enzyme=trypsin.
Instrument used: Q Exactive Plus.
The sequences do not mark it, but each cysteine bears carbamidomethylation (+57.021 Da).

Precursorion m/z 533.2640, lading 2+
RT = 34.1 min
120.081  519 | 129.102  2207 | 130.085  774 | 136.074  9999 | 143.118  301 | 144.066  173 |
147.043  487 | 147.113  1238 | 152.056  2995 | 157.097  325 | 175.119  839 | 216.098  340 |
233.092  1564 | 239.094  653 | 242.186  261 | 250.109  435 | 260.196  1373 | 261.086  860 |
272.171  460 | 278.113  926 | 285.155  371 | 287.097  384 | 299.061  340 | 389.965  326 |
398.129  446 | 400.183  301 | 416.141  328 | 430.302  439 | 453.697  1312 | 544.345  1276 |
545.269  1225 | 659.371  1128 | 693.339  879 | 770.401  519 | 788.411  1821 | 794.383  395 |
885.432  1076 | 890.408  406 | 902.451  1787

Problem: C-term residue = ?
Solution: Residue: lysine (K).

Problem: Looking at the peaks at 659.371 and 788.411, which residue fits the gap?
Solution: Measured gap 129.040 versus residue mass 129.043: a match to glutamate (E).

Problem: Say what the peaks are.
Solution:
- y1+, 147.113
- y2+, 260.196
- y4+, 430.302
- y5+, 544.345
- y6+, 659.371
- y7+, 788.411
- y8+, 902.451
- b2+, 278.113
- y1-H2O+, 129.102
- y1-NH3+, 130.085
- y2-H2O+, 242.186
- y7-H2O+, 770.401
- y8-NH3+, 885.432
- b2-NH3+, 261.086
- internal NGI, 285.155
- internal DNG, 287.097
- internal DNGI, 400.183
- internal EDNG, 416.141
- imm(Y), 136.074

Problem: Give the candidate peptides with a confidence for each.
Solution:
#1 YNEDNGIIK	99%

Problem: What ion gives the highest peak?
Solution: The ion observed at m/z 136.074 is imm(Y). It represents the immonium ion of tyrosine.

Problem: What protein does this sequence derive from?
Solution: Large ribosomal subunit protein uL4 (RPL4, P36578), residues 211 to 219.